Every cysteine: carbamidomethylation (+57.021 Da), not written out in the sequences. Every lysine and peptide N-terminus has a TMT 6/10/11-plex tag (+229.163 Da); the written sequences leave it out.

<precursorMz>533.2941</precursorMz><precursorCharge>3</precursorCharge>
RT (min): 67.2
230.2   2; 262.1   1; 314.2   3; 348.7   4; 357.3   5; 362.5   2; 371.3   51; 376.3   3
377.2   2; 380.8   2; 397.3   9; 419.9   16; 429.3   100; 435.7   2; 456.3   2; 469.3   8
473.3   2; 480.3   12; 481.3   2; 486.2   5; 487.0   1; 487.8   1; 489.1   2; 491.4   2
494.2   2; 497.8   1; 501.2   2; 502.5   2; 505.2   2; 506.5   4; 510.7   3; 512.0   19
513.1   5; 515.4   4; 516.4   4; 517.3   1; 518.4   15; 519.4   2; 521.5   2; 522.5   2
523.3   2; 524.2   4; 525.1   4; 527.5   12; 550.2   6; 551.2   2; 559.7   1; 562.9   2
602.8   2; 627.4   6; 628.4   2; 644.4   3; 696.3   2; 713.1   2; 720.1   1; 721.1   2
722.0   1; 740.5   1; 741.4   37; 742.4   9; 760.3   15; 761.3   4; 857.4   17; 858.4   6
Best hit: IHFNPPLPM[Oxidation]MR - 65%; IHFNPPLPMM[Oxidation]R - 35%
Protein match: Amine oxidase [flavin-containing] B (MAOB, P27338); Taxon: Homo sapiens; Neutral mass: 1596.860 Da
Peaks accounted for under the best match: 550.2 y4; 760.3 y6; 380.8 y6++; 857.4 y7; 429.3 y7++; 486.2 y8++; 480.3 b2; 627.4 b3; 314.2 b3++; 741.4 b4; 371.3 b4++; 419.9 b5++; 527.5 p-H2O+++; 481.3 b2 isotope; 551.2 y4 isotope; 628.4 b3 isotope; 742.4 b4 isotope; 761.3 y6 isotope; 858.4 y7 isotope

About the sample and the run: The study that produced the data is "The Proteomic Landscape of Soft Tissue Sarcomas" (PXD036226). The sample is from Homo sapiens. Conditions of this sample: material: formalin-fixed paraffin-embedded tumour tissue; clinical group: soft tissue sarcoma; mixed: 10 sarcoma patient samples plus pooled reference; fraction: high-pH fraction 04. The sample was digested using trypsin. Fragmentation: CID; instrument: Orbitrap Fusion Lumos. Low-resolution MS/MS; allow 0.5 m/z on fragment masses.